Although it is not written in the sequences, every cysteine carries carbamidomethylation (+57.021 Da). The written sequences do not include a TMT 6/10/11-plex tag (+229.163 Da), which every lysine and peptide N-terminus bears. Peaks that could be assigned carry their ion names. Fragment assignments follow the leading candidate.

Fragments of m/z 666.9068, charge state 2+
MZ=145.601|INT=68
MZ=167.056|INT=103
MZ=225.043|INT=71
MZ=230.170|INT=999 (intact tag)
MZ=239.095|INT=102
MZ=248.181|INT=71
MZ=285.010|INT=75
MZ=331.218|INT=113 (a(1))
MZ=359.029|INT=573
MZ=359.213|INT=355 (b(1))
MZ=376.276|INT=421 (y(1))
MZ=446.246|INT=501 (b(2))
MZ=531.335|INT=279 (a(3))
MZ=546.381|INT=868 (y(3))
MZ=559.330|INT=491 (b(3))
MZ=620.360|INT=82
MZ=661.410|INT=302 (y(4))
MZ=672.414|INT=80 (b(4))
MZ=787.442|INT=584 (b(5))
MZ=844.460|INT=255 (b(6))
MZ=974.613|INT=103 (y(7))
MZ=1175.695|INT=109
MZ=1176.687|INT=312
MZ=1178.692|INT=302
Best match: ESILDGLK, weak or ESLIDGIK, weak
Leucine and isoleucine cannot be told apart here.

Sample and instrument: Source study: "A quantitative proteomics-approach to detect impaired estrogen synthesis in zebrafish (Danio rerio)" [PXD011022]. The material is from Danio rerio. Experimental condition: material: liver; time: 21 days exposure. The digestion used trypsin. Acquisition instrument: Q Exactive.